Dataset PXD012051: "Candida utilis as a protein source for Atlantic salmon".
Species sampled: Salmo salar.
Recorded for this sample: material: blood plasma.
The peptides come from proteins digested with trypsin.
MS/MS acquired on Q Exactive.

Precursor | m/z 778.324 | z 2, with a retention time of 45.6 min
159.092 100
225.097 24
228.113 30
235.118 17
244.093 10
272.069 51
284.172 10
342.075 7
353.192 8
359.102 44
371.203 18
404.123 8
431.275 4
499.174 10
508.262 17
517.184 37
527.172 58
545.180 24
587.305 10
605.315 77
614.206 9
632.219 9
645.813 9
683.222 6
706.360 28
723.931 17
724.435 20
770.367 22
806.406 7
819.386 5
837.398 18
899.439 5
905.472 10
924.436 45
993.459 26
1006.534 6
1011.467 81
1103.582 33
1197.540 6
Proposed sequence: C[Carbamidomethyl]Q[Ammonia-loss]SWSSMTPHSHK, moderate
Precursor neutral mass: 1554.633 Da
Matched peaks: y2 (284.172) | y3 (371.203) | y4 (508.262) | y5 (605.315) | y6 (706.360) | y7 (837.398) | y8 (924.436) | y9 (1011.467) | y10 (1197.540) | b2 (272.069) | b3 (359.102) | b4 (545.180) | y3-H2O (353.192) | y5-H2O (587.305) | y7-H2O (819.386) | y9-H2O (993.459) | b3-NH3 (342.075) | b4-H2O (527.172) | b5-H2O (614.206) | a4 (517.184) | int. HS (225.097) | int. PH (235.118) | imm(W) (159.092)